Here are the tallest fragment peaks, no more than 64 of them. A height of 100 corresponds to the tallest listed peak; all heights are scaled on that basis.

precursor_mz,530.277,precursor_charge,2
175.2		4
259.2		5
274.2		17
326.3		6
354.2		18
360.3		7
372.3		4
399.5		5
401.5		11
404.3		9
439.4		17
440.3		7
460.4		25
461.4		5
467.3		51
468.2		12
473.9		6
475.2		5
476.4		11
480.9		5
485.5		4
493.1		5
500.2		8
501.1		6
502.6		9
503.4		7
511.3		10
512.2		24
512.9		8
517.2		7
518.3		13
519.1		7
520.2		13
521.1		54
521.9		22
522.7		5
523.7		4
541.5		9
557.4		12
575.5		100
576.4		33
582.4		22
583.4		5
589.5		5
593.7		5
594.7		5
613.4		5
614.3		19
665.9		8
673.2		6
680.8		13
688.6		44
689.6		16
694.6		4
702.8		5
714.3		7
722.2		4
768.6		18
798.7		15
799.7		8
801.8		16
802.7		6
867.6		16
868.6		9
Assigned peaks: y1 +R (175.2), y2 +V (274.2), y3 +W (460.4), y4 +D (575.5), y5 +I (688.6), y6 +I (801.8), y6^2 (401.5), b2 +EE (259.2), b3 +I (372.3), b4 +I (485.5), y4-18 (557.4), b3-18 (354.2), b4-18 (467.3), b5-18 (582.4), b6-18 (768.6), b7-18 (867.6), prec-18^2 (521.1), y3 13C (461.4), b4-18 13C (468.2), y4 13C (576.4), b5-18 13C (583.4), y5 13C (689.6), y6 13C (802.7), b7-18 13C (868.6)
Proposed peptides:
  EEIIDWVR, 0.99
Modified residues: none
Molecular formula: C48H74N12O15
Share of listed intensity explained: 60%
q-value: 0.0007
Protein match: protein disulfide-isomerase (SELMODRAFT_163263, D8TEH2)
Species: Selaginella moellendorffii
Measured neutral mass: 1058.539 Da
Order taken from the database: none

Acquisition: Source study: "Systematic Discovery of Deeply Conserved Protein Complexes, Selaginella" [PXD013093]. Sample from Selaginella moellendorffii. Native extract in Tris/NaCl/NP40 buffer; SEC or triple-column ion exchange (PolyWax, PolyWax, PolyCAT) HPLC fractionation; SP3 or ultrafiltration buffer exchange, reduction/alkylation, trypsin digest, C18 desalting; 75 min data-dependent LC-MS/MS on Orbitrap Fusion/Lumos. Sample conditions: run type: fraction series; material: green tissue; extract: native protein extract, size exclusion chromatography; fraction: SEC fraction 23. Digestion protease: trypsin. Instrument = Orbitrap Fusion Lumos. Low-resolution MS/MS; allow 0.5 m/z on fragment masses.